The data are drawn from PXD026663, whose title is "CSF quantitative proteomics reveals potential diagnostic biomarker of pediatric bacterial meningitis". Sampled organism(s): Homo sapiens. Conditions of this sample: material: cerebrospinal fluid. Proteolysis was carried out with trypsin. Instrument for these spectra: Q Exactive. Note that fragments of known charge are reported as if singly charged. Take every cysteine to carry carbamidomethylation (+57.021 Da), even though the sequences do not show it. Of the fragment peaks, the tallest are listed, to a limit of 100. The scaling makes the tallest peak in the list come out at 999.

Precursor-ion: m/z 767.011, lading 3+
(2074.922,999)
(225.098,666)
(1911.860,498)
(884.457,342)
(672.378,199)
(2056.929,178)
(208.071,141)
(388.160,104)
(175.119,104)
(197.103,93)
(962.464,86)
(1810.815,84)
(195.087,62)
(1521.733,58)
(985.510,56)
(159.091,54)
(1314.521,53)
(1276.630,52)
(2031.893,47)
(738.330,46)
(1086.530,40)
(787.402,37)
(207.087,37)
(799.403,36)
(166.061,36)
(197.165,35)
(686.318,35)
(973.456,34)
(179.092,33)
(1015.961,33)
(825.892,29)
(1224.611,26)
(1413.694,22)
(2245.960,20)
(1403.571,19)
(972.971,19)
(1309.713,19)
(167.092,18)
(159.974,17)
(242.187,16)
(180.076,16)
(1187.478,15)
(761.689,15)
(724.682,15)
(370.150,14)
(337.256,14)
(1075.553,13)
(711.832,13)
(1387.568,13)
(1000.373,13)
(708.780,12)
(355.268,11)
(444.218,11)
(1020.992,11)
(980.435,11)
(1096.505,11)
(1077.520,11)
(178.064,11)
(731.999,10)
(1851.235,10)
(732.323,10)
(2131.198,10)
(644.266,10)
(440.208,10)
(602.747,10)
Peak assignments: none made
Putative peptide: none found
Precursor neutral mass: 2298.011 Da